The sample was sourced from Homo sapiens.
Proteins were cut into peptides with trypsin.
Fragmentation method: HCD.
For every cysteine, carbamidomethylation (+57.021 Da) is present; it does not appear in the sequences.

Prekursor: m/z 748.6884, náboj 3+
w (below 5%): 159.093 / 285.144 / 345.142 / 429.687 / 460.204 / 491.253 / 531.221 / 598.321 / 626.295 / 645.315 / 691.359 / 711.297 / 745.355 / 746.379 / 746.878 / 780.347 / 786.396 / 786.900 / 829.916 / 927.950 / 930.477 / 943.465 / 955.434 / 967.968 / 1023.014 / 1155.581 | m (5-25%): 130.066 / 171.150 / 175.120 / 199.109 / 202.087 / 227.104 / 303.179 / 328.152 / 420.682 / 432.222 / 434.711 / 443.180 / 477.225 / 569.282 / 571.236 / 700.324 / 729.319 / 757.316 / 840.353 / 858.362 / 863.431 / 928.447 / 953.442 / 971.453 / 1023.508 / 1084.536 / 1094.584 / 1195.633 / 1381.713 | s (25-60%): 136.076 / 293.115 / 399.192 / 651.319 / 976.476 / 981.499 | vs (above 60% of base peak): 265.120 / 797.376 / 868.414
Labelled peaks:
imm. Y 136.08
imm. W 159.09
y1 175.12
int EP-CO 199.11
int EP 227.10
a2 265.12
y4 2+ 285.14
b2 293.12
y2 303.18
int PET 328.15
int TN(deam)Q 345.14
y6 2+ 399.19
y3 432.22
y7 2+ 434.71
int PETN(deam) 443.18
y8 2+ 491.25
int TN(deam)QW 531.22
y4 569.28
int PETN(deam)Q 571.24
y10 2+ 598.32
y16 3+ 651.32
y11 2+ 691.36
y5 700.32
y12-H2O 2+ 746.38
y12-NH3 2+ 746.88
int PETN(deam)QW 757.32
y6-NH3 780.35
y6 797.38
y14 2+ 863.43
y7 868.41
y15 2+ 927.95
y15 2+ isotope 928.45
y16-NH3 2+ 967.97
b16 2+ 971.45
y16 2+ 976.48
y8 981.50
y9 1094.58
y10 1195.63
y11 1381.71
Candidates:
1. YEPETN(deam)QWTLIAPMHEQR, probability 65%
2. YEPETNQ(deam)WTLIAPMHEQR, probability 35%
The doubt is over which residue is modified.
Protein: Kelch-like protein 10 (KLHL10, Q6JEL2); Organism: Homo sapiens; Precursor neutral mass: 2243.043 Da